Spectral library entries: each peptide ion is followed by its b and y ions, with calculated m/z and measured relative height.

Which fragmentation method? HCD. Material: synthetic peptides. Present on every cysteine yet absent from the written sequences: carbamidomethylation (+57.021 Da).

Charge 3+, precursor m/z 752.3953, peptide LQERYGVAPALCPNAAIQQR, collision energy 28
[175.119,2] = y1+
[242.150,2] = b2+
[303.178,3] = y2+
[371.193,1] = b3+
[423.727,1] = b7++
[431.236,9] = y3+
[449.249,35] = y8++
[459.246,5] = b8++
[507.772,8] = b9++
[527.294,1] = b4+
[529.264,18] = y9++
[543.291,22] = b10++
[544.320,10] = y4+
[599.833,9] = b11++
[615.357,12] = y5+
[669.851,11] = y12++
[679.848,6] = b12++
[686.394,9] = y6+
[690.357,1] = b5+
[705.370,1] = y13++
[747.378,2] = b6+
[783.414,1] = y15++
[785.396,1] = b14++
[800.437,8] = y7+
[820.914,2] = b15++
[846.447,10] = b7+
[856.433,1] = b16++
[897.490,100] = y8+
[917.484,34] = b8+
[1007.518,1] = y18++
[1057.521,20] = y9+
[1085.574,17] = b10+
[1198.658,23] = b11+
[1241.642,1] = y11+
[1338.695,1] = y12+
[1358.688,11] = b12+

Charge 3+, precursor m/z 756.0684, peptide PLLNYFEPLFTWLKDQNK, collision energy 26
[147.113,14] = y1+
[211.144,82] = b2+
[261.156,12] = y2+
[324.228,10] = b3+
[438.271,14] = b4+
[516.777,8] = y8++
[590.311,12] = y9++
[601.334,26] = b5+
[632.336,16] = y5+
[695.380,49] = y11++
[745.420,15] = y6+
[759.901,22] = y12++
[833.435,82] = y13++
[877.445,14] = b7+
[914.967,55] = y14++
[971.989,83] = y15++
[1028.531,100] = y16++
[1087.582,13] = b9+

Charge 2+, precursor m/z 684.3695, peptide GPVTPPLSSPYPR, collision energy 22
[155.081,6] = b2+
[254.150,10] = b3+
[272.172,1] = y2+
[355.198,46] = b4+
[452.250,4] = b5+
[458.748,1] = y8++
[507.274,100] = y9++
[532.288,3] = y4+
[557.798,21] = y10++
[619.320,4] = y5+
[706.352,2] = y6+
[749.419,3] = b8+
[836.451,1] = b9+
[916.489,9] = y8+
[1013.541,90] = y9+
[1096.567,1] = b11+
[1114.589,15] = y10+
[1213.658,3] = y11+